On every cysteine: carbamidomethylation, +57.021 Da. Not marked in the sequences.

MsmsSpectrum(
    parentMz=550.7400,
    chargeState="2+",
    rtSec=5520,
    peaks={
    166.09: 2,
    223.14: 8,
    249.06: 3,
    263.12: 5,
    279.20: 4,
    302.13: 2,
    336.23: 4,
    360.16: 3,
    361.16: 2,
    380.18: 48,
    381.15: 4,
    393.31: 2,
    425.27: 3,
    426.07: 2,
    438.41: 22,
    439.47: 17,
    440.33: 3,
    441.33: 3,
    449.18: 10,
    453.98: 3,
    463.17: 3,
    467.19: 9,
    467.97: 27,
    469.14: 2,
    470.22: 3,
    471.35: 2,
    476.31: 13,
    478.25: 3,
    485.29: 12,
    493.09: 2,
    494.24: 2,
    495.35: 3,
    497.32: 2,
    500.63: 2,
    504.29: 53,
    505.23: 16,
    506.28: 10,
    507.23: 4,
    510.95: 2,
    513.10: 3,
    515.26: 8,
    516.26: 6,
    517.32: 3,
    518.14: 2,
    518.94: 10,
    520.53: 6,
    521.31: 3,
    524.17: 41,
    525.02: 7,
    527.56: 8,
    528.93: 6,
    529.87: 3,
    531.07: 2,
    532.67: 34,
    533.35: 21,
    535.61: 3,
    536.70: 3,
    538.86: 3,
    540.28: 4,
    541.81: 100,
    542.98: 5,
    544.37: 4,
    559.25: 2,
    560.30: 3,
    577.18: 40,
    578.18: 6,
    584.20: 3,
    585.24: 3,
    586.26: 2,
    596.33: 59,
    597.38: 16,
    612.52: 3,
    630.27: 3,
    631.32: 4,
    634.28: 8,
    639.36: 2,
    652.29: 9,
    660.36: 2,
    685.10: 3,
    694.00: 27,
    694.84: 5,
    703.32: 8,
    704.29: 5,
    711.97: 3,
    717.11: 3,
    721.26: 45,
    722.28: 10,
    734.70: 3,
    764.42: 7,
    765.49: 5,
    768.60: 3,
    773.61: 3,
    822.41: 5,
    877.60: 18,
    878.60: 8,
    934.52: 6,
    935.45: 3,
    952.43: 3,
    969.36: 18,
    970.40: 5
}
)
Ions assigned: 279.20 y2, 380.18 y3, 467.19 y4, 524.17 y5, 652.29 y6, 302.13 b2, 449.18 b3, 577.18 b4, 721.26 b6, 822.41 b7, 969.36 b8, 559.25 b4-H2O, 703.32 b6-H2O, 952.43 b8-NH3, 541.81 prec-H2O 2+, 381.15 y3 13C, 525.02 y5 13C, 578.18 b4 13C, 722.28 b6 13C, 970.40 b8 13C
Suggested sequence: WDFQGSTM(ox)L, 99%
Modified residues: oxidation on M8; Chemical formula: C49H69N11O16S; Backbone bonds with an ion: 7 of 8; Protein match: Vesicular integral-membrane protein VIP36 (LMAN2, Q12907); Residues: 75-83; Protein's organism: Homo sapiens; Neutral mass: 1099.465 Da

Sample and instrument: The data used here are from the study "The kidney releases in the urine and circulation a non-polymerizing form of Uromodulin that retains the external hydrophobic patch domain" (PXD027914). The sample was obtained from Homo sapiens. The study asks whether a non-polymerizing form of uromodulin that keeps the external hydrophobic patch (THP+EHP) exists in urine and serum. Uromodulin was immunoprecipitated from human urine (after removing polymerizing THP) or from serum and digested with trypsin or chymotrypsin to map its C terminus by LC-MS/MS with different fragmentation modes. Sample details: method: Orbitrap Fusion Lumos, chymotrypsin digest, CID. Digested with chymotrypsin. Which fragmentation method? CID. Expect fragment mass errors of up to 0.5 m/z.